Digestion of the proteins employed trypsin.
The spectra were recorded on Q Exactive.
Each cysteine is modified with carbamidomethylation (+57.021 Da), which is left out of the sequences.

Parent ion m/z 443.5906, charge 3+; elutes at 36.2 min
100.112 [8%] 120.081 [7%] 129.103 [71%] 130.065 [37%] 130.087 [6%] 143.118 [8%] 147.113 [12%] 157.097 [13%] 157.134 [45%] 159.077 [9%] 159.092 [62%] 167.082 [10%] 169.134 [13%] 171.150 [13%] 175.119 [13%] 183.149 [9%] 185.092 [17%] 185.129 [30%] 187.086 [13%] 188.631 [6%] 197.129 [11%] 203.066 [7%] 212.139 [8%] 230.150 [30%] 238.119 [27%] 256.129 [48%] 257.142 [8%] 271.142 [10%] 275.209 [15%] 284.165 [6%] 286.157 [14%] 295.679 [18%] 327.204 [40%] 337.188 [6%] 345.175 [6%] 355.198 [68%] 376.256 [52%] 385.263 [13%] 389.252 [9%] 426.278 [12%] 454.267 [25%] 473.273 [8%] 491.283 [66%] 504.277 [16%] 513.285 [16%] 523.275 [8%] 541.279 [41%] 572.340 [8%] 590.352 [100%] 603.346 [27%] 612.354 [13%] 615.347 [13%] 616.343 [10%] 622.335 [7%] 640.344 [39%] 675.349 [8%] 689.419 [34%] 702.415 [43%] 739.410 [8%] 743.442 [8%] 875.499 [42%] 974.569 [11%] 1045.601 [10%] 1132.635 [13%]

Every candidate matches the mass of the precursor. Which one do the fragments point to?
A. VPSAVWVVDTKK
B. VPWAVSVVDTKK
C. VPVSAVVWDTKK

A: VPSAVWVVDTKK. Matched b and y ions stand at 19 for A, 13 for B and 10 for C.

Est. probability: 0.99
Assigned peaks:
m/z 590.352: y5
m/z 129.103: y1-H2O
m/z 355.198: b4
m/z 491.283: y4
m/z 159.092: imm W
m/z 376.256: y3
m/z 256.129: internal PSA
m/z 875.499: y7
m/z 541.279: internal PSAVW
m/z 327.204: a4
m/z 640.344: b6
m/z 689.419: y6
m/z 230.150: internal TK
m/z 238.119: internal PSA-H2O
m/z 454.267: b5
m/z 295.679: y5++
m/z 185.092: internal PS
m/z 275.209: y2
m/z 286.157: internal VW
m/z 169.134: a2
m/z 1132.635: y10
m/z 615.347: y11++
m/z 157.097: internal PS-CO
m/z 612.354: a6
m/z 147.113: y1
m/z 974.569: y8
m/z 197.129: b2
m/z 1045.601: y9
m/z 167.082: internal PS-H2O
m/z 159.077: internal SA
m/z 473.273: y4-H2O
m/z 572.340: y5-H2O
m/z 212.139: internal TK-H2O
m/z 739.410: b7
m/z 622.335: b6-H2O
m/z 337.188: b4-H2O
m/z 130.087: y1-NH3
m/z 188.631: y3++
m/z 345.175: internal DTK
m/z 284.165: b3